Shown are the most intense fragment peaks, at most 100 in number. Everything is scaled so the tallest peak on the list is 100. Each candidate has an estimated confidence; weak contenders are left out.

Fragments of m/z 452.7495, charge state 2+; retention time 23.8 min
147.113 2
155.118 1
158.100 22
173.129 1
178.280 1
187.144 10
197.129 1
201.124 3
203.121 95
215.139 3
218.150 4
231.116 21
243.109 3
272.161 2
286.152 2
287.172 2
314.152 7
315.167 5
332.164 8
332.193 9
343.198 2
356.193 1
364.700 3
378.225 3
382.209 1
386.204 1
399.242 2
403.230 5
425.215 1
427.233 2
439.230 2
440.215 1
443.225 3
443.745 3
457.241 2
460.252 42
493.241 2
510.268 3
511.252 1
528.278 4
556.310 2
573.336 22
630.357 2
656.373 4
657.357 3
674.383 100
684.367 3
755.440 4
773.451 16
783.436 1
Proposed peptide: MVTLGANAK, high
Mods: none
Formula: C38H69N11O12S
Calculated mass: 903.4848 Da
Matched intensity: 87%
Cleavages seen: 8 of 8
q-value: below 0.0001
From protein: E3 ubiquitin-protein ligase TRIM37 (TRIM37, O94972)
Assigned peaks:
147.113,y1
218.150,y2
332.193,y3
403.230,y4
460.252,y5
573.336,y6
287.172,y6++
674.383,y7
773.451,y8
231.116,b2
332.164,b3
201.124,y2-NH3
315.167,y3-NH3
386.204,y4-NH3
443.225,y5-NH3
556.310,y6-NH3
656.373,y7-H2O
657.357,y7-NH3
755.440,y8-H2O
378.225,y8-H2O++
314.152,b3-H2O
427.233,b4-H2O
203.121,a2
443.745,parent-H2O++
187.144,internal TL-CO
197.129,internal TL-H2O
215.139,internal TL
243.109,internal GAN
272.161,internal TLG
343.198,internal TLGA
356.193,internal LGAN

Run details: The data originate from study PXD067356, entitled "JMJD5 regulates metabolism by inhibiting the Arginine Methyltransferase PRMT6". Species listed for the study: Homo sapiens and Mus musculus. Sample conditions: genotype: JMJD5 catalytically dead mutant. The protein sample was treated with trypsin for digestion. The fragmentation method was HCD, and the measurements were made on Orbitrap Fusion Lumos.